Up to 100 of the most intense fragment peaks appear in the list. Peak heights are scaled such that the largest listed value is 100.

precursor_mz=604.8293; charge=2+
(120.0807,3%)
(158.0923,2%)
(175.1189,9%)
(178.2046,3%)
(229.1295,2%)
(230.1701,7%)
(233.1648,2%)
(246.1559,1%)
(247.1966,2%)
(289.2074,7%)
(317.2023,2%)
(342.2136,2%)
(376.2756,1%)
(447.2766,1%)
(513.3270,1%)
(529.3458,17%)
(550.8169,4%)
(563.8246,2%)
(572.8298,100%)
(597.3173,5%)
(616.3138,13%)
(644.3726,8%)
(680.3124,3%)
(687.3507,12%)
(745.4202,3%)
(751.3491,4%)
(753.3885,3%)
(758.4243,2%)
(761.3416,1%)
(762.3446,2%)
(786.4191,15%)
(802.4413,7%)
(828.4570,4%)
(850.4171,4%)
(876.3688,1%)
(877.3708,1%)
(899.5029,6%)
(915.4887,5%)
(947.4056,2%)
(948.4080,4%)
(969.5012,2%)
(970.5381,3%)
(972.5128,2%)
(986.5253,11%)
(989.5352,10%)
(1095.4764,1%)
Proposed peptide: [TMT6plex]-SM[Oxidation]TDAVLAR
Reliability: confident, 99%
Mods: a TMT 6/10/11-plex tag on the N-terminus and oxidation on M2
Elemental formula: C47[13C]4H90N13[15N]O17S
Calculated monoisotopic mass: 1207.6434 Da
Matched intensity: 74%
Bond coverage: 8 of 8
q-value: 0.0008
Protein's organism: Mus musculus
Precursor neutral mass: 1207.644 Da
Termini: one end was not made by the enzyme
Order not shown by the fragments: none
Matched peaks:
| m/z | ion |
|---|---|
| 158.0923 | y1-NH3 |
| 175.1189 | y1 |
| 229.1295 | y2-NH3 |
| 230.1701 | intact tag |
| 246.1559 | y2 |
| 289.2074 | a1 |
| 317.2023 | b1 |
| 342.2136 | y3-NH3 |
| 529.3458 | y5 |
| 572.8298 | p-CH4SO(2+) |
| 616.3138 | b4-CH4SO |
| 644.3726 | y6 |
| 680.3124 | b4 |
| 687.3507 | b5-CH4SO |
| 745.4202 | y7 |
| 751.3491 | b5 |
| 786.4191 | b6-CH4SO |
| 828.4570 | y8-CH4SO |
| 850.4171 | b6 |
| 899.5029 | b7-CH4SO |
| 970.5381 | b8-CH4SO |

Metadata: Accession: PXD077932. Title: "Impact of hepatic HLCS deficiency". Species of origin: Mus musculus. Sample conditions: run type: fraction series; material: liver; genotype: Hlcs floxed; time: 24 h fasted; tmt mix: eGFP-injected control and iCre-injected Hlcs liver knockout; fraction: 12. The proteins underwent trypsin digestion. Instrument used: Orbitrap Fusion Lumos. Fragmentation used: HCD.